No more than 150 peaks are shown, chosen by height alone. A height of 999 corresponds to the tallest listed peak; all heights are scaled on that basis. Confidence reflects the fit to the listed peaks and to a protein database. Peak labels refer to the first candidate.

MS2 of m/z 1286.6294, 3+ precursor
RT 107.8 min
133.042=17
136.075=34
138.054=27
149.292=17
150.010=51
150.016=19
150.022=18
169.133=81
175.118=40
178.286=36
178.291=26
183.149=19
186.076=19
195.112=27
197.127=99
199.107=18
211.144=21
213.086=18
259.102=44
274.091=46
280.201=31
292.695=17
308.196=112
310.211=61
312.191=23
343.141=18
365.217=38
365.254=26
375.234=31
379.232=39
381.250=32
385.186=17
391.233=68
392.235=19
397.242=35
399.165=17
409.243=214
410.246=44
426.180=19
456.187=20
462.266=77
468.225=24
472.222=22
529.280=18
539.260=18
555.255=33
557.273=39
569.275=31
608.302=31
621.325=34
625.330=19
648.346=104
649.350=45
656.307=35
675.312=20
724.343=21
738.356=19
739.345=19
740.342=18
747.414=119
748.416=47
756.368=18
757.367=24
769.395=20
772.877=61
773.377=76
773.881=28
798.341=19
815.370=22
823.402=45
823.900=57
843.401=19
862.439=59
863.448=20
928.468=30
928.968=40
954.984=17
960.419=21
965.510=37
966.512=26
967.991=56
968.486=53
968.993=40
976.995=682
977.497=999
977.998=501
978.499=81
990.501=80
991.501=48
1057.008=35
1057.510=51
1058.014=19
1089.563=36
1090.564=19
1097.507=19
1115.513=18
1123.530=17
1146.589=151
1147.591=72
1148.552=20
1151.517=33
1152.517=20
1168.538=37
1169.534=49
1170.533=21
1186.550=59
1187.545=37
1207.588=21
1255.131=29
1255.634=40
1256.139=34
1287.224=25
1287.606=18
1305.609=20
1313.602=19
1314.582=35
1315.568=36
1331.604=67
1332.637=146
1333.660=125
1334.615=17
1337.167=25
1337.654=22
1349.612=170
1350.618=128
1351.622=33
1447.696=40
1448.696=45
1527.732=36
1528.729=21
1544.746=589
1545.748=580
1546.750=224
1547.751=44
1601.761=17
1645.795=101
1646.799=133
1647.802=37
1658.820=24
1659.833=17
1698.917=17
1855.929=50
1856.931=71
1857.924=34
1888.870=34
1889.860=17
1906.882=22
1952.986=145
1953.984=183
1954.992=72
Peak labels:
133.042	immonium C(cam)
136.075	immonium Y
169.133	int PV-CO
175.118	y1
183.149	int PL-CO
195.112	int PP
197.127	int PV
199.107	int TP
211.144	int PL
213.086	int PD
259.102	b3
308.196	int PPL
310.211	int PVI
312.191	int PLT
375.234	y3
385.186	int GPVM
397.242	int PVIS
399.165	int PDW
409.243	int PPLT
410.246	int PPLT isotope
456.187	int PDWG
462.266	y4
468.225	int C[+57.0215]PPL
472.222	int PVMSG
555.255	int PDWGV
557.273	int PVISC[+57.0215]
608.302	b7-NH3
621.325	int PPLTPD
625.330	b7
648.346	y5
649.350	y5 isotope
738.356	b8-H2O
739.345	b8-NH3
740.342	b8-NH3 isotope
747.414	y6
748.416	y6 isotope
756.368	b8
772.877	y13(2+)
773.377	y13(2+) isotope
773.881	y13(2+) 2nd isotope
823.402	y14(2+)
823.900	y14(2+) isotope
843.401	b9
862.439	y7
863.448	y7 isotope
928.468	y16(2+)
928.968	y16(2+) isotope
967.991	y17-H2O(2+)
968.486	y17-H2O(2+) isotope
968.993	y17-H2O(2+) 2nd isotope
976.995	y17(2+)
977.497	y17(2+) isotope
977.998	y17(2+) 2nd isotope
978.499	y17(2+) 3rd isotope
990.501	y8
991.501	y8 isotope
1057.008	y18(2+)
1057.510	y18(2+) isotope
1058.014	y18(2+) 2nd isotope
1089.563	y9
1090.564	y9 isotope
1097.507	b12-H2O
1115.513	b12
1146.589	y10
1147.591	y10 isotope
1148.552	y20-NH3(2+)
1168.538	b13-H2O
1169.534	b13-H2O isotope
1170.533	b13-H2O 2nd isotope
1186.550	b13
1187.545	b13 isotope
1255.131	y22(2+)
1255.634	y22(2+) isotope
1256.139	y22(2+) 2nd isotope
1331.604	b14-H2O
1349.612	b14
1350.618	b14 isotope
1351.622	b14 2nd isotope
1447.696	y12
1448.696	y12 isotope
1527.732	b16-H2O
1528.729	b16-H2O isotope
1544.746	y13
1545.748	y13 isotope
1546.750	y13 2nd isotope
1547.751	y13 3rd isotope
1645.795	y14
1646.799	y14 isotope
1647.802	y14 2nd isotope
1658.820	b17
1659.833	b17 isotope
1855.929	y16
1856.931	y16 isotope
1857.924	y16 2nd isotope
1952.986	y17
1953.984	y17 isotope
1954.992	y17 2nd isotope
Best candidate: SNGLGPVMSGNTAYPVISC[+57.0215]PPLTPDWGVQDVWSSLR
Certainty: firm, 99%
Modified residues: carbamidomethylation on C19
Elemental formula: C171H261N45O53S2
Share of listed intensity explained: 84%
Bond coverage: 23 of 35
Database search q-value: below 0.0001
Protein: Bifunctional phosphoribosylaminoimidazole carboxylase/phosphoribosylaminoimidazole succinocarboxamide synthetase (PAICS, P22234)
Location: 332-367
Taxon: Homo sapiens

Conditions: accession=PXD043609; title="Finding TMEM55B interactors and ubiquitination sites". Sample: Homo sapiens. Sample details: strain: U2OS; material: cells; genotype: overexpression of TMEM55B-GFP; extract: GFP immunoprecipitation, gel bands. Proteins were subjected to digestion with trypsin. The peptide ions were fragmented by HCD; the mass spectrometer was Orbitrap Fusion Lumos.